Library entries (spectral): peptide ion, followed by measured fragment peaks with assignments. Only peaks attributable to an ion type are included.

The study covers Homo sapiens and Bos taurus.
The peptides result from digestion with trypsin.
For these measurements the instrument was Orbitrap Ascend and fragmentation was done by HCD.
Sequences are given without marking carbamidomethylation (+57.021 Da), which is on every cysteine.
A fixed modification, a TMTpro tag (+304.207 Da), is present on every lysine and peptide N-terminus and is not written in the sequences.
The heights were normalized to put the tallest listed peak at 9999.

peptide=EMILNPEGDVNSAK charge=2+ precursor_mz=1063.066
434.252 4745 [b(1)]
451.319 4887 [y(1)]
522.363 1353 [y(2)]
565.295 5032 [b(2)]
609.374 1541 [y(3)]
678.382 5602 [b(3)]
723.424 2586 [y(4)]
791.461 7635 [b(4)]
822.490 3121 [y(5)]
994.551 2544 [y(7)]
1054.556 7238 [precursor-NH3++]
1220.635 9999 [y(9)]
1303.643 1505 [b(9)]
1334.674 4598 [y(10)]
1516.774 6499 [b(11)]
Estimated probability: 99%